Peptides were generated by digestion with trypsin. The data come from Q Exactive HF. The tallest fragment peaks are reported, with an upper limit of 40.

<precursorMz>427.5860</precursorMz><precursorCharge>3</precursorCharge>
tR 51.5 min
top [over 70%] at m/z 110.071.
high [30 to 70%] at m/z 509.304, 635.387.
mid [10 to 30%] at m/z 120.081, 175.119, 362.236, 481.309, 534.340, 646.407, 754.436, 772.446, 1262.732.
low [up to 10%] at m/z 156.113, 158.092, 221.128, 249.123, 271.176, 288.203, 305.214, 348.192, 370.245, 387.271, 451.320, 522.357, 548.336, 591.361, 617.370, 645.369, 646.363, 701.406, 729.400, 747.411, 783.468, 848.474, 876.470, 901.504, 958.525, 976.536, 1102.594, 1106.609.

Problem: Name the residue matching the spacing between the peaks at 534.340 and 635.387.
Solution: It works out to 101.047, which fits threonine (T) (residue mass 101.048).

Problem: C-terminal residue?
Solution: Residue: arginine (R).

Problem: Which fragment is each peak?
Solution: 110.07 -> imm. H, 120.08 -> imm. F, 158.09 -> y(1)-NH3, 175.12 -> y(1), 221.13 -> int TF-CO, 249.12 -> int TF, 271.18 -> y(2)-NH3, 288.20 -> y(2), 305.21 -> tag ion, 348.19 -> int TFV, 362.24 -> b(1), 370.25 -> y(3)-NH3, 387.27 -> y(3), 481.31 -> a(2), 509.30 -> b(2), 534.34 -> y(4), 635.39 -> y(5), 646.36 -> b(3), 729.40 -> b(4)-H2O, 747.41 -> b(4), 754.44 -> y(6)-H2O, 772.45 -> y(6), 876.47 -> b(5)-H2O, 901.50 -> y(7)-H2O

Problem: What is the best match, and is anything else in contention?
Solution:
1. [TMTpro]-GFHTFVLR - firm, 99%

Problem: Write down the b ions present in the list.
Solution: b1, b2, b3 and b4.

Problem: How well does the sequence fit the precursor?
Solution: Error 0.0 ppm vs. calculated m/z 427.5860.

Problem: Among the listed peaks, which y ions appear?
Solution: y1, y2, y3, y4, y5 and y6.